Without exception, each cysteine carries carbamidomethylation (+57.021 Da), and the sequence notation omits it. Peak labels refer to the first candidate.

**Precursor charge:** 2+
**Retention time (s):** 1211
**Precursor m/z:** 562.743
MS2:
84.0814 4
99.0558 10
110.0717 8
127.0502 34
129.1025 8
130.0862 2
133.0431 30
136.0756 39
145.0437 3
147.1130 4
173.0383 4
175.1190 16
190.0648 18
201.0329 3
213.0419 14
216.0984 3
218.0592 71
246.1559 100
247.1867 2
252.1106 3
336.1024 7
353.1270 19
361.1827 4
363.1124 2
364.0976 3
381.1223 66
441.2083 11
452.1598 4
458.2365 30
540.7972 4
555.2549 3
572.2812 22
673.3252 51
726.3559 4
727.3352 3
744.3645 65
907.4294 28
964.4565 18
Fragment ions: a1 133.04; imm(Y) 136.08; y1 175.12; a2 190.06; TN internal 216.10; b2 218.06; y2 246.16; a3 353.13; y3 361.18; b3-18 363.11; b3 381.12; y4-17 441.21; b4 452.16; y4 458.24; y5-17 555.25; y5 572.28; y6 673.33; y7-18 726.36; y7-17 727.34; y7 744.36; y8 907.43; y9 964.46
Possible identities:
  CGYATNPDAR, almost certain, 99%
Mods: only the fixed ones; Molecular formula: C45H69N15O17S; Monoisotopic mass: 1123.4717 Da; Bonds covered: 9 of 9; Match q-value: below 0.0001; From protein: EF-hand domain-containing protein (DPMN_078217, A0A9D4BQB1); Taxon: Dreissena polymorpha

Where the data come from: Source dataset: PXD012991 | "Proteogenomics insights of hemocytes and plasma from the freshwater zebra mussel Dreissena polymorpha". The sample is from Dreissena polymorpha. Digestion protease: trypsin. Spectra from Q Exactive.